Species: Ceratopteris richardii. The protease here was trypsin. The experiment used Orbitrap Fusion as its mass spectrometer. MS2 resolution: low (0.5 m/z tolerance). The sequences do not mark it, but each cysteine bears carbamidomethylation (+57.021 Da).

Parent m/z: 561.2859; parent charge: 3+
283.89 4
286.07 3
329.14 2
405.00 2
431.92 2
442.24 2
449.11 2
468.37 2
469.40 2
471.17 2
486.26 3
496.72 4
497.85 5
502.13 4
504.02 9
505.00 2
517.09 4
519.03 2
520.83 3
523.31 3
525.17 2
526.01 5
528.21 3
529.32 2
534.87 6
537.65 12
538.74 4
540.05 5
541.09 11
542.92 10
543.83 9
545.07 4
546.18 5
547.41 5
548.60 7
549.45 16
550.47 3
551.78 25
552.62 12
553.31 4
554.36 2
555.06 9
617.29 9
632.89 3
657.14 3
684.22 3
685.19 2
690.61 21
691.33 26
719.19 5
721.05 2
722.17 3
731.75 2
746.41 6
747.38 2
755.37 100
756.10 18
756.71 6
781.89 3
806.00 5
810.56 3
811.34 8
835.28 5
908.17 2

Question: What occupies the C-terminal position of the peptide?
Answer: Lysine, symbol K.

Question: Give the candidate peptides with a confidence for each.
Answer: ATEFDFDQAVSVKPK
P(correct): 99%

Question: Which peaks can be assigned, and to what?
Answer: 617.29 -> y11^2 | 691.33 -> y12^2 | 755.37 -> y13^2 | 537.65 -> y14^3 | 449.11 -> b4 | 504.02 -> y13^3 or b9-18^2

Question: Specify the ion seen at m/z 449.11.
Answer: Peak at m/z 449.11, assigned b4: the first 4 residues (ATEF), charge 1+.

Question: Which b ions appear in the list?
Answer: b4.